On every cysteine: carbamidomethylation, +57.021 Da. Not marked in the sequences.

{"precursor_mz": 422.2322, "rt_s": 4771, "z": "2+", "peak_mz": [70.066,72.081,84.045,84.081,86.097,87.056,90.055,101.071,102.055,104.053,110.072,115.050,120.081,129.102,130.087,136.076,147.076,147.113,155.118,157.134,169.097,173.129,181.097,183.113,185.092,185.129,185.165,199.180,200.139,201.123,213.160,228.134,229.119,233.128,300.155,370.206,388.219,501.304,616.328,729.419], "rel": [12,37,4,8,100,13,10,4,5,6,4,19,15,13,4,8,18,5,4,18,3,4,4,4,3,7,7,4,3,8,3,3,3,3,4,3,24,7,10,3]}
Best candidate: [Carbamyl]-ALDLPSGK (90%)
Mods: carbamylation on the N-terminus
Chemical formula: C36H62N10O13
Matched intensity: 59%
Bond coverage: 5 of 7
Protein match: Thioredoxin domain-containing protein (NEMVEDRAFT_v1g234225, A7RMT9)
Residues: 207-214
Taxon: Nematostella vectensis
Observed mass: 842.450 Da
Order not fixed by the main ion series: P5-G7
Peak annotations:
ion	m/z
imm(P)	70.07
imm(K-NH3)	84.08
imm(L/I)	86.10
a1	87.06
b1	115.05
y1-H2O	129.10
y1-NH3	130.09
y1	147.11
internal PS	185.09
a2	200.14
internal LD-CO	201.12
b2	228.13
internal LD	229.12
y6-NH3++	300.16
y4-H2O	370.21
y4	388.22
y5	501.30
y6	616.33
y7	729.42

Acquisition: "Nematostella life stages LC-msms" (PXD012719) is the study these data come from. Species sampled: Nematostella vectensis. The peptides come from proteins digested with trypsin. Spectra were acquired by HCD fragmentation; the instrument was Q Exactive.